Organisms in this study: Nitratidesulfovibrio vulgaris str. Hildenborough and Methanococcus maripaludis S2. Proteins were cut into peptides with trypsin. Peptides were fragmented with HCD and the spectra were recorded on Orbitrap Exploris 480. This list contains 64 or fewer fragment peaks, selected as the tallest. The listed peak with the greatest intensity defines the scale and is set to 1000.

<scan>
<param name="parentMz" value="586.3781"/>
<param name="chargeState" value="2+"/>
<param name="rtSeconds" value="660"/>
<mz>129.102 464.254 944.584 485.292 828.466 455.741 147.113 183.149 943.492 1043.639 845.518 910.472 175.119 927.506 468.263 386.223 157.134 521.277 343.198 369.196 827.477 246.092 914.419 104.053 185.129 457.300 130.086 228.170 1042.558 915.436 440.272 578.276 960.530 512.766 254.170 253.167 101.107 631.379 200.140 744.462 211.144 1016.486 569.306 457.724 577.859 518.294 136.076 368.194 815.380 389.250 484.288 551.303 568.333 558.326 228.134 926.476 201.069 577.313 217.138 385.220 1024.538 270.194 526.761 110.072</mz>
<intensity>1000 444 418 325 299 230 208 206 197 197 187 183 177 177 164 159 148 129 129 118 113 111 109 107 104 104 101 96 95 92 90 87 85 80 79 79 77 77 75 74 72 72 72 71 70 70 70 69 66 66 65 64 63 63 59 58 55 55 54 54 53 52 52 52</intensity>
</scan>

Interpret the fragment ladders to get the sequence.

For precursor m/z 586.3781 and charge 2+: neutral mass 1170.742 Da.

From a start of water plus a proton (19.018), the y ions read from the C-terminal end:
y1 147.113: +128.095 = K
y3 389.250: +242.137 = perhaps E + L/I, or K + N (order unknown)
y4 518.294: +129.044 = E
y5 631.379: +113.085 = L/I
y6 744.462: +113.083 = L/I
y7 845.518: +101.056 = T
y8 944.584: +99.066 = V
y9 1043.639: +99.055 = V
MH+ - last y ion: 128.11 = K

These steps get as far as KVVTLLE{242.137}K, leaving the gaps open. I and L are not distinguished.

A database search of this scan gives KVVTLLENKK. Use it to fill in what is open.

NK weighs 242.138, for the gap of 242.137.
The whole peptide comes to 1170.734 Da, against 1170.742 measured.

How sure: 0.99
Fragment ions:
a1	101.11
y1-H2O	129.10
y1-NH3	130.09
y1	147.11
b2-NH3	211.14
b2	228.17
y3	389.25
b8-H2O++	440.27
y4	518.29
parent-NH3++	577.86
y5	631.38
y6	744.46
y7	845.52
y8	944.58
y9	1043.64